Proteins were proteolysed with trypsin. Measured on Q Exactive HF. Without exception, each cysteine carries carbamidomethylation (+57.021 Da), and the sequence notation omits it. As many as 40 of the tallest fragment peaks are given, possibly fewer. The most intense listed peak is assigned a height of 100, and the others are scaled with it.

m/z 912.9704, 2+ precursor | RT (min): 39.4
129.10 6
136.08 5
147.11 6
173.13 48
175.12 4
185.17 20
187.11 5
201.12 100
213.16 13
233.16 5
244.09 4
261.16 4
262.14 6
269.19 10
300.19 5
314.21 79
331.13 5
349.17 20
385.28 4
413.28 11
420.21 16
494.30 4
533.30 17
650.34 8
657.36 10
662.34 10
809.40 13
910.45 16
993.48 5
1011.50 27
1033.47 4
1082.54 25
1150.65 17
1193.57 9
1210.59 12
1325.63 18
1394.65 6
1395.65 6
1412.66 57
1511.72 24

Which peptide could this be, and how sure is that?
SIIVSDQATTFELASDK 0.99

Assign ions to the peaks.
y1 147.11
y2 262.14
y3 349.17
y4 420.21
y5 533.30
y6 662.34
y7 809.40
y8 910.45
y9 1011.50
y10 1082.54
y11 1210.59
y12 1325.63
y13 1412.66
y14 1511.72
b2 201.12
b3 314.21
b4 413.28
y1-H2O 129.10
y11-NH3 1193.57
y13-H2O 1394.65
a2 173.13
a4 385.28
int IV-CO 185.17
int VS 187.11
int IV 213.16
int DQ 244.09
int IVS 300.19
int SDQ 331.13
y13-H2O isotope 1395.65